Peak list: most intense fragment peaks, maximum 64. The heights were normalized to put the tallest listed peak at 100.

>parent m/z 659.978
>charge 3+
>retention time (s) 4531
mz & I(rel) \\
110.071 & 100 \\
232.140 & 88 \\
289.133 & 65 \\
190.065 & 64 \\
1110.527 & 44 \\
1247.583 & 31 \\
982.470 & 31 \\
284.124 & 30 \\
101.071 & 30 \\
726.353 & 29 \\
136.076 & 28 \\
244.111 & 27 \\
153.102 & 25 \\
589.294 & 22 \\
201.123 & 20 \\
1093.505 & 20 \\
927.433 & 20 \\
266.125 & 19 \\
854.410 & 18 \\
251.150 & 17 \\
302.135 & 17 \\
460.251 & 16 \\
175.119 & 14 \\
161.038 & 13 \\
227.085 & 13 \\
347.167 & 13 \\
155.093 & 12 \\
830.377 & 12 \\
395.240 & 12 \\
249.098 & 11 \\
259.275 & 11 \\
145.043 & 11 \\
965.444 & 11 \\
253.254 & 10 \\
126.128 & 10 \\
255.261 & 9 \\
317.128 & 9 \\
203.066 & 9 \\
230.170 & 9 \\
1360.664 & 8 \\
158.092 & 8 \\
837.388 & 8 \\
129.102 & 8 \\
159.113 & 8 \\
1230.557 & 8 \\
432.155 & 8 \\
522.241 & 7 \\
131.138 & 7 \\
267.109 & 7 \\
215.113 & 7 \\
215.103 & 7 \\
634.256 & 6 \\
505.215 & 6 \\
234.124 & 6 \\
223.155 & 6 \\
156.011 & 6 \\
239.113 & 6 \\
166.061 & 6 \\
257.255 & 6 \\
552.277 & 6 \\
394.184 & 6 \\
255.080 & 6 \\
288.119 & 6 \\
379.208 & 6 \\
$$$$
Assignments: Imm-Q 101.071 | Imm-H 110.071 | y1-NH3 158.092 | y1 175.119 | a1 190.065 | int DS 203.066 | int VD 215.103 | y2-NH3 215.113 | int LH-CO 223.155 | y2 232.140 | int HE-CO 239.113 | int HE-H2O 249.098 | int LH 251.150 | int HQ 266.125 | int HE 267.109 | int VDS-H2O 284.124 | a2 289.133 | int VDS 302.135 | b2 317.128 | y3 347.167 | int LHQ 379.208 | int HQQ 394.184 | b3 432.155 | y4 460.251 | int HQQQ 522.241 | y5 589.294 | y6 726.353 | y7-NH3 837.388 | y7 854.410 | y8-NH3 965.444 | y8 982.470 | y9-NH3 1093.505 | y9 1110.527 | y10-NH3 1230.557 | y10 1247.583 | y11 1360.664
Suggested sequence: (cam)-C(cam)VDSVLHQQQHEIDGR (70%)

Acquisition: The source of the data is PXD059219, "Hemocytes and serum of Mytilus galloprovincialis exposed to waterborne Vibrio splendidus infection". This sample is of Mytilus galloprovincialis origin. The digest was prepared with trypsin. The instrument used was LTQ Orbitrap Elite.